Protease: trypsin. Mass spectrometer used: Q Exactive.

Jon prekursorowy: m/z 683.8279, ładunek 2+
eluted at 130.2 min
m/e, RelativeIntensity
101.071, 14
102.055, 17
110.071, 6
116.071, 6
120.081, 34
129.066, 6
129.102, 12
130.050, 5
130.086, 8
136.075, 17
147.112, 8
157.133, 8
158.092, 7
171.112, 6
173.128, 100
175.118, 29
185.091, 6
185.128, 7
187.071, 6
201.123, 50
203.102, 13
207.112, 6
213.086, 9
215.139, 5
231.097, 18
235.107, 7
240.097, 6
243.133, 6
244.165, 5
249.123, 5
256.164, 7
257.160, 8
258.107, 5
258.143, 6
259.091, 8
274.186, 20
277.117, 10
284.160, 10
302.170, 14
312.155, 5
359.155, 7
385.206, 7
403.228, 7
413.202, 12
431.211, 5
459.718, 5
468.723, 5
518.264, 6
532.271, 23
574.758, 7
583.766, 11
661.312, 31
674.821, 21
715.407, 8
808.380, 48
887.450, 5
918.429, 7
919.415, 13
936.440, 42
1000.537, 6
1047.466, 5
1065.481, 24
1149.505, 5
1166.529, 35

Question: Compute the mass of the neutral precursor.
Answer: The neutral mass is 1365.641 Da, from (m/z − 1.00728) × 2.

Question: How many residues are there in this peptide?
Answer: Its length is 11 residues.

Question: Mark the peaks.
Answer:
m/z 101.071: immonium Q
m/z 102.055: immonium E
m/z 120.081: immonium F
m/z 158.092: y1-NH3+
m/z 173.128: a2+
m/z 175.118: y1+
m/z 201.123: b2+
m/z 203.102: TE-CO internal
m/z 213.086: TE-H2O internal
m/z 215.139: LT internal
m/z 231.097: TE internal
m/z 240.097: EQ-H2O internal
m/z 249.123: FE-CO internal
m/z 257.160: y2-NH3+
m/z 258.107: EQ internal
m/z 259.091: EE internal
m/z 274.186: y2+
m/z 277.117: FE internal
m/z 284.160: b3-H2O+
m/z 302.170: b3+
m/z 359.155: TEQ internal
m/z 403.228: y3+
m/z 413.202: b4-H2O+
m/z 431.211: b4+
m/z 459.718: y7-H2O++
m/z 468.723: y7++
m/z 532.271: y4+
m/z 574.758: y9-H2O++
m/z 583.766: y9++
m/z 661.312: y5+
m/z 674.821: p-H2O++
m/z 808.380: y6+
m/z 918.429: y7-H2O+
m/z 919.415: y7-NH3+
m/z 936.440: y7+
m/z 1047.466: y8-H2O+
m/z 1065.481: y8+
m/z 1149.505: y9-NH3+
m/z 1166.529: y9+

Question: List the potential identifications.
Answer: SLTEQFEEEVR [0.99]

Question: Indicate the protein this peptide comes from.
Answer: Methionine aminopeptidase 2 (bma-map-2, A0A0H5SJL5), residues 63 to 73.

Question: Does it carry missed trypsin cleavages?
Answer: There are none.

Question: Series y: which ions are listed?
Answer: y1, y2, y3, y4, y5, y6, y7, y8 and y9.